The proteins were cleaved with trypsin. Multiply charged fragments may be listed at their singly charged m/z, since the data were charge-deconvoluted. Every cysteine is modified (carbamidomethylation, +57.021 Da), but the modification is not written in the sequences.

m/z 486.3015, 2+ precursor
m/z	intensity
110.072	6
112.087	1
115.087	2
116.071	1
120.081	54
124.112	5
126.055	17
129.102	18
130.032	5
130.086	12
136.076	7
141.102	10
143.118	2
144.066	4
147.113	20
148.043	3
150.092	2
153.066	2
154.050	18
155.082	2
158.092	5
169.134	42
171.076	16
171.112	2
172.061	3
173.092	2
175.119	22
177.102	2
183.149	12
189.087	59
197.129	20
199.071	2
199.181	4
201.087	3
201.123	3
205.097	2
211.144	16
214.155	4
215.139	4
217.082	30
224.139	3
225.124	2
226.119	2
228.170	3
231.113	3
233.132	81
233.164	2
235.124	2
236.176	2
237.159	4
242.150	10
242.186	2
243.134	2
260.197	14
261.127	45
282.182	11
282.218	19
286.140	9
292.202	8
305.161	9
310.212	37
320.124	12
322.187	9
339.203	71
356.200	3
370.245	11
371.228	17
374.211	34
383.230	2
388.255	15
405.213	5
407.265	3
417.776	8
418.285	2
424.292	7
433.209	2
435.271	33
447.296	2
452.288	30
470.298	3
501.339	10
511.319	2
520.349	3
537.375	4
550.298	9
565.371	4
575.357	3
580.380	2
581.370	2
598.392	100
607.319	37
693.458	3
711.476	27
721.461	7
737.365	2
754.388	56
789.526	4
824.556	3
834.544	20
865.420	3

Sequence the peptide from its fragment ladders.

A precursor at m/z 486.3015 with charge 2+ means a neutral mass of 970.588 Da.

We read the y series from the C-terminus, starting from water plus a proton (19.018):
y1 147.113: +128.095 = K
y2 260.197: +113.084 = L/I
y3 388.255: +128.058 = Q
y4 501.339: +113.084 = L/I
y5 598.392: +97.053 = P
y6 711.476: +113.084 = L/I
y7 824.556: +113.080 = L/I
Last y ion to whole peptide (MH+): 147.04 = M(+15.99)

b ions read from the N-terminal end; the starting point is a proton (1.007):
b2 261.127: +260.120 = a gap, perhaps L/I + M(+15.99), or P + Y
b3 374.211: +113.084 = L/I

Match = M(+15.99)LLPLQLK, mass (calc.) = 970.589 Da. The masses do not tell L from I, so that choice is not read from the ladders.

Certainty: secure, 99%
Labelled peaks:
129.102	y1-H2O
130.086	y1-NH3
147.113	y1
197.129	b2-CH4SO
233.132	a2
242.186	y2-H2O
260.197	y2
261.127	b2
310.212	b3-CH4SO
339.203	internal PLQ
356.200	b3-H2O
370.245	y3-H2O
371.228	y3-NH3
374.211	b3
388.255	y3
407.265	b4-CH4SO
452.288	internal LPLQ
501.339	y4
520.349	b5-CH4SO
581.370	y5-NH3
598.392	y5
711.476	y6
824.556	y7